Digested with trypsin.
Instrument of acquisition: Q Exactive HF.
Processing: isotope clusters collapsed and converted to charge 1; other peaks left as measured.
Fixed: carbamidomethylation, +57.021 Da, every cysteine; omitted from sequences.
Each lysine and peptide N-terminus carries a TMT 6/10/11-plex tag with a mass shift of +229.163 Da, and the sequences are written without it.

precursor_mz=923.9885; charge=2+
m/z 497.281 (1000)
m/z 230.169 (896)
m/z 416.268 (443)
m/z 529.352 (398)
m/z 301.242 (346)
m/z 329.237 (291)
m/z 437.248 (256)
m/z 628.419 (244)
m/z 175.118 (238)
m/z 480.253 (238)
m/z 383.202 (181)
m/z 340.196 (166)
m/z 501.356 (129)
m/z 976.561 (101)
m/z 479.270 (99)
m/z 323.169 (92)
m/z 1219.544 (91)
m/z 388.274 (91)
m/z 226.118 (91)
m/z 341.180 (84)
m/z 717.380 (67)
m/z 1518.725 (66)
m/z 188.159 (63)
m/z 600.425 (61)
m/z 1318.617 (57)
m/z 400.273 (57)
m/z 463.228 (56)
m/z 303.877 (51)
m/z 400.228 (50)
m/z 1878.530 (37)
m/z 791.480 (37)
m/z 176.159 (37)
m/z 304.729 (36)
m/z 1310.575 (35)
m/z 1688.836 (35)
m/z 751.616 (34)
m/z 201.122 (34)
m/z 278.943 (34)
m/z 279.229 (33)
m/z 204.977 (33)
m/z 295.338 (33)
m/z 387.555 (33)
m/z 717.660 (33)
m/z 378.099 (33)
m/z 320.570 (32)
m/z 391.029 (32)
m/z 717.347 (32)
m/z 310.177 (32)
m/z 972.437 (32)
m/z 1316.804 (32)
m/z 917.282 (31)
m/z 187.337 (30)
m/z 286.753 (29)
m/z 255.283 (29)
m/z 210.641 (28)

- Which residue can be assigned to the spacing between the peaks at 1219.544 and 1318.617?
  The gap comes to 99.073. The residue that fits is valine (V), residue mass 99.068.

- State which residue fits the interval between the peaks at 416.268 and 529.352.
  The residue matching the gap of 113.084 is leucine or isoleucine (L/I), residue mass 113.084.

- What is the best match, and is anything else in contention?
  VSLVYGQMNEPPGAR
ID confidence: almost certain, 99%

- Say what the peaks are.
  - y_1, 175.118
- internal-SL, 201.122
- internal-PGA, 226.118
- cleaved tag, 230.169
- a_1, 301.242
- internal-PPGA, 323.169
- b_1, 329.237
- y_4-NH3, 383.202
- a_2, 388.274
- y_4, 400.228
- b_2, 416.268
- y_5-NH3, 480.253
- y_5, 497.281
- a_3, 501.356
- b_3, 529.352
- a_4, 600.425
- b_4, 628.419
- b_5, 791.480
- b_7, 976.561
- y_11, 1219.544
- y_12, 1318.617
- y_14, 1518.725

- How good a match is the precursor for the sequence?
  +0.8 ppm, based on a calculated m/z of 923.9878.

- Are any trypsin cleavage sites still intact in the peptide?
  It has none.

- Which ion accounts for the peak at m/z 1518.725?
  m/z: 1518.725 | Ion: y_14 | Description: the last 14 residues (SLVYGQMNEPPGAR), charge 1+